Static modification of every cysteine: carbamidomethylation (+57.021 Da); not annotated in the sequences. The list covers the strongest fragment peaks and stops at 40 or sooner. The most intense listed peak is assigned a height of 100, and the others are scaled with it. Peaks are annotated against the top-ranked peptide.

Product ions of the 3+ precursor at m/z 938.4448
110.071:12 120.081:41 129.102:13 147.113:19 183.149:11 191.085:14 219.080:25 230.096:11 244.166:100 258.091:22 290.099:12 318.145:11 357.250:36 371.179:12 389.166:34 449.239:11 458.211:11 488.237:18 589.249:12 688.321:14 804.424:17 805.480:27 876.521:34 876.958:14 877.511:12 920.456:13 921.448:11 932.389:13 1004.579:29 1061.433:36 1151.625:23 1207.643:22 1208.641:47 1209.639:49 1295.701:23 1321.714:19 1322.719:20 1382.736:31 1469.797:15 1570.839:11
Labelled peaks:
  244.17 y2
  120.08 imm. F
  357.25 y3
  1061.43 b10
  389.17 b4
  876.52 y8
  1382.74 y13
  1004.58 y9
  805.48 y7
  1295.70 y12
  258.09 int. PC
  147.11 y1
  488.24 b5
  688.32 b7
  876.96 y16^2
  129.10 y1-H2O
  932.39 b9
  290.10 int. SSD
  458.21 int. PCLS
  230.10 int. PC-CO
  449.24 int. STFI
Best match: VSSDVAEDEEPCLSGSFQASTFILPK - confident, 99%
Mods: only the fixed ones
Molecular formula: C122H189N29O45S
Share of listed intensity explained: 61%
Bond coverage: 13 of 25
Source protein: Uncharacterized protein (TGME49_202760, S8F641)
Protein positions: 327-352
Order not shown by the fragments: V1-D4, A6-E7, D8-E9, P11-L13, G15-F17, S20-I23

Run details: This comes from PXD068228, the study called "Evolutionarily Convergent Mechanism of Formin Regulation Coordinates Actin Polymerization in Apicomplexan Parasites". The sample was obtained from Toxoplasma gondii ME49. Bead-bound proteins boiled in reducing buffer, partly separated on 12% Bis-Tris gel, Coomassie-stained, excised, reduced, alkylated, trypsin-digested in gel; 2 h C18 nanoLC on Orbitrap Eclipse, data-dependent HCD MS2. Conditions of this sample: strain: ME49; extract: in-gel tryptic digest. Protein digestion was performed with trypsin. The peptides were measured on Orbitrap Eclipse.